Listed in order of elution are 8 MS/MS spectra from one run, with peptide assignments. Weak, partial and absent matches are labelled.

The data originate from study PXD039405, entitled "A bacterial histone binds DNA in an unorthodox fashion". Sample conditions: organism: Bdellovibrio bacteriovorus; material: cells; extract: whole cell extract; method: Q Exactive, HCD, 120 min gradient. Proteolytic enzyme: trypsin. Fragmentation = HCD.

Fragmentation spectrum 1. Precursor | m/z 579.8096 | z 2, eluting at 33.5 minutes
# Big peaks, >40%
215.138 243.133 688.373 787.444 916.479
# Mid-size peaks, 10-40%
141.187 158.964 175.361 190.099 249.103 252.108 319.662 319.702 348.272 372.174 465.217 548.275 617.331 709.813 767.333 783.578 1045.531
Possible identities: {"IEEVAEK[Carbamidomethyl]QR": "favoured"}
Fragment matches: a2 (215.138), b2 (243.133), b3 (372.174), y4 (617.331), y5 (688.373), y6 (787.444), y7 (916.479), y8 (1045.531)

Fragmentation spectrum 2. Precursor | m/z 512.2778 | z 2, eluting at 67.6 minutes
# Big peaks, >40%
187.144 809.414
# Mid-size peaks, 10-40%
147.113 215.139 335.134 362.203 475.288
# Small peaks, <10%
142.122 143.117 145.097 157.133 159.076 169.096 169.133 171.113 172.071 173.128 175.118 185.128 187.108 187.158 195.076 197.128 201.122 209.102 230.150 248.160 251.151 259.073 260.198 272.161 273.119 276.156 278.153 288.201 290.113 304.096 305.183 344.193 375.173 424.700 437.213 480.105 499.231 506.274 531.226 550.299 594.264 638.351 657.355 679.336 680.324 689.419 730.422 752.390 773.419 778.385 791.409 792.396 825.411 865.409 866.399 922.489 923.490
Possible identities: {"TLGNYLGGTK": "secure"}
Fragment matches: int LG-CO (143.117), y1 (147.113), int GT (159.076), int LG (171.113), int GN (172.071), a2 (187.144), b2-H2O (197.128), b2 (215.139), y2-H2O (230.150), y2 (248.160), b3 (272.161), y3 (305.183), int GNY (335.134), y4-H2O (344.193), y4 (362.203), y5 (475.288), y6 (638.351), y7 (752.390), y8-H2O (791.409), y8-NH3 (792.396), y8 (809.414)

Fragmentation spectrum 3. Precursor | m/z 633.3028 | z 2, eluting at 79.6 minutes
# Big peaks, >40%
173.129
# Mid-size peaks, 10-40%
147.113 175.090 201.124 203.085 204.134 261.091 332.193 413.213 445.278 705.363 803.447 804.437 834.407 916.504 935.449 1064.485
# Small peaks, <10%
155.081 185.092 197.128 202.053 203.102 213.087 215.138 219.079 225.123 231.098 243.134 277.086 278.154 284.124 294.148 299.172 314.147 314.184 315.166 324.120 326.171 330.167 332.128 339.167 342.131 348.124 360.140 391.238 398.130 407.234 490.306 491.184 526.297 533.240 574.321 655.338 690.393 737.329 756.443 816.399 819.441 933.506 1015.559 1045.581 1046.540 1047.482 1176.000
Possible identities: {"SIETEMELQGK isolated at M+1": "probable"}
Fragment matches: y1 (147.113), a2 (173.129), b2 (201.124), int ET-CO (203.102), y2 (204.134), int ET-H2O (213.087), int IE-CO (215.138), int IE-H2O (225.123), int ET (231.098), int IE (243.134), int EM (261.091), int LQG (299.172), y3-H2O (314.184), y3-NH3 (315.166), b3 (330.167), y3 (332.193), int ETE-H2O (342.131), int ETE (360.140), y4 (445.278), int ETEM (491.184), y5 (574.321), y6 (705.363), y7-H2O (816.399), y7 (834.407), y8 (935.449), y9-NH3 (1047.482), y9 (1064.485)

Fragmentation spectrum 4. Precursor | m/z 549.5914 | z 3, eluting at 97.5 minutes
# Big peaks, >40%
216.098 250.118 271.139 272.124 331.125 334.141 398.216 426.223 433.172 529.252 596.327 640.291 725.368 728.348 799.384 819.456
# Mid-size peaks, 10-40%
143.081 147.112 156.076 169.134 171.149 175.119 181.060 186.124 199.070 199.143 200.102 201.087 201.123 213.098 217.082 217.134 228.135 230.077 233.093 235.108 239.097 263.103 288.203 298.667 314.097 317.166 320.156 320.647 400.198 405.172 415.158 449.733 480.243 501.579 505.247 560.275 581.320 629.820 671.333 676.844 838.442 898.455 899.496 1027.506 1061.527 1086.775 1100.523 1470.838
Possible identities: {"TNDFAAEVAAQMK[Carbamidomethyl]GH": "favoured"}
Fragment matches: y1 (156.076), b2-NH3 (199.070), y2 (213.098), b2 (216.098), int AAQ (271.139), int AAE (272.124), b3-NH3 (314.097), y5-NH3++ (320.647), b3 (331.125), int DFA (334.141), y3 (398.216), y7++ (400.198), y8++ (449.733), y9-H2O++ (505.247), y4 (529.252), y5-NH3 (640.291), y6 (728.348), y7 (799.384), y8 (898.455), y9 (1027.506)

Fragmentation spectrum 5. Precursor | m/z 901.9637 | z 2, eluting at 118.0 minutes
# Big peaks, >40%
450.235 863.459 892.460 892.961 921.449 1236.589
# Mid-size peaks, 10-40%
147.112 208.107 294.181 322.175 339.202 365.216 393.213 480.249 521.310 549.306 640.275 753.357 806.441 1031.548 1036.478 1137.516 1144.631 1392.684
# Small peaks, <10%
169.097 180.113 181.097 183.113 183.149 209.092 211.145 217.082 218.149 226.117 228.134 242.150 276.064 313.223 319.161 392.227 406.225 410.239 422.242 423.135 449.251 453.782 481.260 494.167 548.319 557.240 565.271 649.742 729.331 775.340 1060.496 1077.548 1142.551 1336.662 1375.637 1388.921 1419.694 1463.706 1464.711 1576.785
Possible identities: {"QPIAGVVTDPAIC[Carbamidomethyl]DFAK isolated at M+1": "secure"}
Fragment matches: y1 (147.112), int PA (169.097), int PI-CO (183.149), b2-H2O (208.107), b2-NH3 (209.092), int PI (211.145), int TD (217.082), y2 (218.149), b2 (226.117), int AGV (228.134), int IAG (242.150), int C[Carbamidomethyl]D (276.064), b3-NH3 (322.175), b3 (339.202), y3 (365.216), b4-H2O (392.227), b4-NH3 (393.213), b4 (410.239), int C[Carbamidomethyl]DF (423.135), b5-H2O (449.251), b5-NH3 (450.235), y4 (480.249), int C[Carbamidomethyl]DFA (494.167), b6-H2O (548.319), b6-NH3 (549.306), int PAIC[Carbamidomethyl]D (557.240), y5 (640.275), y6 (753.357), b9-H2O (863.459), parent-H2O++ (892.460), parent-H2O++ iso1 (892.961), y8 (921.449), b11-H2O (1031.548), y9 (1036.478), y10 (1137.516), b12-H2O (1144.631), y11 (1236.589), y13-NH3 (1375.637), y13 (1392.684), b14-H2O (1419.694), y14 (1463.706), y14 iso1 (1464.711), y15 (1576.785)

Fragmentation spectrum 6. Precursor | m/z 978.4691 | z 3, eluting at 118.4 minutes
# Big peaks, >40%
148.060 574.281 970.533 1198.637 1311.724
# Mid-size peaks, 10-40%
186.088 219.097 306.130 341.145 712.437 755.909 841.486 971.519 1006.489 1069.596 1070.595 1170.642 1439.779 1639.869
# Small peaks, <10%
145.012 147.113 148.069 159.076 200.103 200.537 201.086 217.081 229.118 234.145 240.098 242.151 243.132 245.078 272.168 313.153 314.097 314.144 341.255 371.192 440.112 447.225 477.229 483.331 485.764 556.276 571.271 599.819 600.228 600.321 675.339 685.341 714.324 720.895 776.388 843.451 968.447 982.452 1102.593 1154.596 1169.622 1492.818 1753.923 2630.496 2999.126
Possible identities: {"KLVAAGTAEEVEIQAELEQGQSTDESAE isolated at M+1": "secure"}
Fragment matches: y1 (148.060), int GT (159.076), int QG (186.088), int QA (200.103), y2-H2O (201.086), int TD (217.081), y2 (219.097), int EV (229.118), int IQ (242.151), int DE (245.078), y3 (306.130), b3 (341.255), int EIQ (371.192), b5 (483.331), b10++ (485.764), b12++ (599.819), b12++ iso1 (600.321), b8 (712.437), b15++ (755.909), b9 (841.486), b10 (970.533), b11 (1069.596), b11 iso1 (1070.595), a12 (1170.642), b12 (1198.637), b13 (1311.724), b14 (1439.779), b15-H2O (1492.818), b16 (1639.869)

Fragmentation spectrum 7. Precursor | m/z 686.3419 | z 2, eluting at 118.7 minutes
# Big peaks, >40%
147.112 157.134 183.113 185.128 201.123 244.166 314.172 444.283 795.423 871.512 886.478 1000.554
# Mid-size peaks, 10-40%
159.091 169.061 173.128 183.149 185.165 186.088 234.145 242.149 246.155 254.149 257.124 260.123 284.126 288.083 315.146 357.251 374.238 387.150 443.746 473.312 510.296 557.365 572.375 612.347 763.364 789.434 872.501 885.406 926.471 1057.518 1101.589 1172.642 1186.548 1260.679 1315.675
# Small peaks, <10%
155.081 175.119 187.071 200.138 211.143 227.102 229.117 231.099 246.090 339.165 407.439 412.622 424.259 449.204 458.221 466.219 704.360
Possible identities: {"ALEMMGDIYLSK isolated at M+1": "secure"}
Fragment matches: y1 (147.112), a2 (157.134), b2 (185.128), y2 (234.145), b3 (314.172), int GDIY (449.204), y4 (510.296), y7 (795.423), y8 (926.471), y9 (1057.518), y10 (1186.548)

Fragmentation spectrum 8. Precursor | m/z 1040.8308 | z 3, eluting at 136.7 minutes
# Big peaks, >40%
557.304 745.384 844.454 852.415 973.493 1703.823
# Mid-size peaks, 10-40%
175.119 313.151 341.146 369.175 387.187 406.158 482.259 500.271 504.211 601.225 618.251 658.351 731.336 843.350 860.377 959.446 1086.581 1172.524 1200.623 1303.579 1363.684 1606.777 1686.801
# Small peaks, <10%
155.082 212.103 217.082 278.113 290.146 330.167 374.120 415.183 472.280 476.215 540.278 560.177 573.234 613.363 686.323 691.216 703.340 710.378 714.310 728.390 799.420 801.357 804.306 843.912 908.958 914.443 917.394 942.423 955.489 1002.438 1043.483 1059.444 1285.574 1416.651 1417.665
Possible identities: {"GLSEILDADEEMIPGGEYNLEVSTPGLDR isolated at M+1": "secure"}
Fragment matches: int PG (155.082), y1 (175.119), int PGG (212.103), int SE (217.082), int YN (278.113), y2 (290.146), int LSE (330.167), int PGGE (341.146), b4-H2O (369.175), int DEE (374.120), b4 (387.187), int LDAD (415.183), a5 (472.280), b5-H2O (482.259), b5 (500.271), int PGGEY (504.211), y5-NH3 (540.278), y5 (557.304), int PGGEYN (618.251), y6 (658.351), b7-H2O (710.378), b7 (728.390), y7 (745.384), b8 (799.420), y8 (844.454), y16++ (852.415), y17++ (908.958), b9 (914.443), y9-H2O (955.489), y9 (973.493), b10 (1043.483), y10 (1086.581), b11 (1172.524), y11 (1200.623), b12-H2O (1285.574), b12 (1303.579), y12 (1363.684), b13 (1416.651), b13 iso1 (1417.665), y15 (1606.777), y16-NH3 (1686.801), y16 (1703.823)